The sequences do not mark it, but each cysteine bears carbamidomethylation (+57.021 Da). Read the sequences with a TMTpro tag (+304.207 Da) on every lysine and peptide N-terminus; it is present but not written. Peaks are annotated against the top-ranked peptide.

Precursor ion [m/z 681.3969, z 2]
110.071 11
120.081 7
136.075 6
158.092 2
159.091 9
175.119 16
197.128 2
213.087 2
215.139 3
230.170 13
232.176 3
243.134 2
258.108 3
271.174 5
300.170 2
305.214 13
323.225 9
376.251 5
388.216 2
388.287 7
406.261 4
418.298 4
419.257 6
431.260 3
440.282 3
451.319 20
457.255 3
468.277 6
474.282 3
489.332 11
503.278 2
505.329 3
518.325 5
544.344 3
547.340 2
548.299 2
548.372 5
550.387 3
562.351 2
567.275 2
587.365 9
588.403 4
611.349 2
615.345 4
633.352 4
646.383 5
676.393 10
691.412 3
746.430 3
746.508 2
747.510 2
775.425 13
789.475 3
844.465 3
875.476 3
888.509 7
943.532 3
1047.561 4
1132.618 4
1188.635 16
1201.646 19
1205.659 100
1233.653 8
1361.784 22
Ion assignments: y1 (175.119), y3 (474.282), y4 (587.365), y6 (844.465), y7 (943.532), b1 (419.257), b2 (518.325), b3 (646.383), b4 (775.425), b5 (888.509), y1-NH3 (158.092), y2-NH3 (271.174), y3-NH3 (457.255), precursor (1361.784), immonium W (159.091), intact tag (305.214)
Peptide: NVQELWLR, secure, 99%
Elemental formula: C56[13C]7H101N15[15N]2O16; Calculated monoisotopic mass: 1360.7788 Da; Error: +0.3 ppm; Intensity explained: 26%; Backbone bonds with an ion: 6 of 7; Observed mass: 1360.779 Da

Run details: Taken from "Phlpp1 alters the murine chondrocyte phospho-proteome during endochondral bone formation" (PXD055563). Organism(s): Mus musculus. Recorded for this sample: material: chondrocytes; extract: total protein (unenriched); fraction: 10. The peptides result from digestion with trypsin. Analysis was carried out on Orbitrap Fusion Lumos.